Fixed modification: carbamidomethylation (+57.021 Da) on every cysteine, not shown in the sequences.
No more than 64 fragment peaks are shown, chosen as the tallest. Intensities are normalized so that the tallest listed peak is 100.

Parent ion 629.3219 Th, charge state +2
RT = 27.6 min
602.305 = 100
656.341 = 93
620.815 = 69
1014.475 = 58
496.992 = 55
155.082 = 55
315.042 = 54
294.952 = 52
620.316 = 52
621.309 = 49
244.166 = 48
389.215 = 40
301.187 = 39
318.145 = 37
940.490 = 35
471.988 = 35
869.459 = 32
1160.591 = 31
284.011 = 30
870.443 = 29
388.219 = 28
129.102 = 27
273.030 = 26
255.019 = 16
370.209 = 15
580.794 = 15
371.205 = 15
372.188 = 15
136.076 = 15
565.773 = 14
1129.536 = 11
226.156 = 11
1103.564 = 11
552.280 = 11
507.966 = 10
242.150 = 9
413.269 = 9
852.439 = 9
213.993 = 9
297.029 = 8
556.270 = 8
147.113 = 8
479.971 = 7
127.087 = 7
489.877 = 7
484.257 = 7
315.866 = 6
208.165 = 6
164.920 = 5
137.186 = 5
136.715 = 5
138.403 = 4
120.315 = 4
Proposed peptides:
1. PGYAGRPGNSGPK, firm
PTMs: none | Monoisotopic mass: 1256.6262 Da | Protein match: Macrophage scavenger receptor types I and II (MSR1, P21757) | Position in protein: 320-332 | Order not shown by the fragments: G5-R6, P7-N9
Annotated peaks: [(147.113, "y1 +K"), (244.166, "y2 +P"), (301.187, "y3 +G"), (388.219, "y4 +S"), (656.341, "y7 +PGN"), (869.459, "y9 +GR"), (940.490, "y10 +A"), (1103.564, "y11 +Y"), (552.280, "y11++"), (1160.591, "y12 +G"), (580.794, "y12++"), (155.082, "b2 +PG"), (318.145, "b3 +Y"), (602.305, "b6 +AGR"), (1014.475, "b11"), (556.270, "b12++ +P"), (129.102, "y1-H2O"), (226.156, "y2-H2O"), (370.209, "y4-H2O"), (852.439, "y9-NH3"), (127.087, "a2"), (620.316, "prec-H2O++"), (136.076, "imm(Y)"), (620.815, "prec-H2O++ iso1")]

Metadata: The sample is from Homo sapiens. Which fragmentation method? HCD.